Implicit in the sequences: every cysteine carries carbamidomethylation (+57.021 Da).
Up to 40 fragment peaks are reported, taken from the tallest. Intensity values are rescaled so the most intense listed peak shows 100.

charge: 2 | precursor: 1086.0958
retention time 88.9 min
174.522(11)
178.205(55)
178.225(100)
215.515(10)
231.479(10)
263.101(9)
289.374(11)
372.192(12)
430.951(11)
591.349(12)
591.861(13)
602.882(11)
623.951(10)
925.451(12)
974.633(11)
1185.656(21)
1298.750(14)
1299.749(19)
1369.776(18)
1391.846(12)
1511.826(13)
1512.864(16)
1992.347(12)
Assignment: DFLAGGVAAAISK[GG]TAVAPIER (0.90)
Modifications: a diglycine remnant of ubiquitin on K13
Formula: C96H159N27O30
Calculated monoisotopic mass: 2170.1746 Da
Precursor error: +1.1 ppm
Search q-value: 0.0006
Protein: ADP/ATP translocase 2 (SLC25A5, P05141)
Location: 11-31
Species: Homo sapiens
Identified fragments: [(1185.656, "y10"), (1299.749, "y11 M+1"), (1369.776, "y12"), (1298.750, "y11"), (1511.826, "y14"), (263.101, "b2")]

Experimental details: The biological material was derived from Homo sapiens. Conditions of this sample: strain: HEK293T; material: cells; genotype: mysterin RING finger mutant (H4014N) overexpression; extract: K-ε-GG ubiquitin remnant peptide enrichment. The protease here was trypsin. The fragmentation method was HCD, and the measurements were made on Orbitrap Fusion Lumos.